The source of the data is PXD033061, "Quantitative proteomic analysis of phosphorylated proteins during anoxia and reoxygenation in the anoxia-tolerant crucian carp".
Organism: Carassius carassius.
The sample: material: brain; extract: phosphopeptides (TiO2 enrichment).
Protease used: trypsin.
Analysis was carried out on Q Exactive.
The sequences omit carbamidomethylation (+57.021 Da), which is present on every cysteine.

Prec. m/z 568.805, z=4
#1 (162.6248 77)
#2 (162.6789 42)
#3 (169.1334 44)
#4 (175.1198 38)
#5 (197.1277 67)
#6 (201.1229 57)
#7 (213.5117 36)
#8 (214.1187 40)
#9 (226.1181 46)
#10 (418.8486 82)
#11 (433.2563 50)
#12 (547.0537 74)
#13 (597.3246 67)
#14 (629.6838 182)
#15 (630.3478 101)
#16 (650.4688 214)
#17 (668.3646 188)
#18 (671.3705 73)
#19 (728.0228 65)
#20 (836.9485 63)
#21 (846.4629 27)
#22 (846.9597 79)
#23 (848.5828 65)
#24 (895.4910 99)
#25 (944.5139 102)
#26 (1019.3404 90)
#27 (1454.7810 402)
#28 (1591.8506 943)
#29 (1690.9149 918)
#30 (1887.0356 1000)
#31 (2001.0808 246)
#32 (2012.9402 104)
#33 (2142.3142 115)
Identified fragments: 1454.7810 = y12, 1591.8506 = y13, 1690.9149 = y14, 895.4910 = y15^2+, 597.3246 = y15^3+, 1887.0356 = y16, 629.6838 = y16^3+, 2001.0808 = y17, 836.9485 = y14-H2O^2+, 169.1334 = internal-PV-CO, 197.1277 = internal-PV, 214.1187 = internal-VN, 433.2563 = internal-PVVH
Proposed sequence: GDVNPVVHFFRSFVSSPRPK (confidence 0.90)
Elemental formula: C105H158N30O27 | Theoretical neutral mass: 2271.1913 Da | Explained intensity: 71% | Bonds covered: 6 of 19 | Protein: Myelin basic protein (mbpa, A0A6P6RKG4) | Residues: 63-82 | Stretches of unproven order: G1-V3, F9-K20